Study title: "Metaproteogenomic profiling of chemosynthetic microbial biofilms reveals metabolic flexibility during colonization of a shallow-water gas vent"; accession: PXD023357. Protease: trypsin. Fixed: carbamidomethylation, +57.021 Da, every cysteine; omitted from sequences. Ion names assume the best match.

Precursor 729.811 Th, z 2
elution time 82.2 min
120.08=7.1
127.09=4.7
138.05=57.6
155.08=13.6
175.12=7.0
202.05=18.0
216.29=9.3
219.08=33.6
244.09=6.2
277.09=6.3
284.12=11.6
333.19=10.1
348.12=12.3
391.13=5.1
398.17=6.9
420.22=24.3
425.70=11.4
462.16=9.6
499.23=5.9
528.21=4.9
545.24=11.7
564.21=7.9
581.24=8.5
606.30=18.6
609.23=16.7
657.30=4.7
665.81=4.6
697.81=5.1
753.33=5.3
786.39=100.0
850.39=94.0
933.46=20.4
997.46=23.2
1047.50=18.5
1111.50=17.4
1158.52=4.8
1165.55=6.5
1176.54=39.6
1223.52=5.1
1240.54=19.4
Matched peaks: 120.08: imm F, 155.08: b2-CH4SO, 175.12: y1, 219.08: b2, 244.09: internal EN, 277.09: internal M(ox)E, 284.12: b3-CH4SO, 333.19: y3, 348.12: b3, 391.13: internal M(ox)EN, 398.17: b4-CH4SO, 420.22: y4, 425.70: y7(2+), 462.16: b4, 499.23: y8(2+), 545.24: b5-CH4SO, 581.24: a5, 606.30: y5, 609.23: b5, 697.81: precursor-CH4SO(2+), 753.33: y6, 786.39: y7-CH4SO, 850.39: y7, 933.46: y8-CH4SO, 997.46: y8, 1047.50: y9-CH4SO, 1111.50: y9, 1176.54: y10-CH4SO, 1223.52: y10-NH3, 1240.54: y10
Peptide call: AM(ox)ENFPM(ox)WSGTR
Certainty: 99%
Formula: C62H91N17O20S2; Share of listed intensity explained: 82%; Bonds covered: 9 of 11; Residues whose order the peaks leave open: A1-M2, G10-T11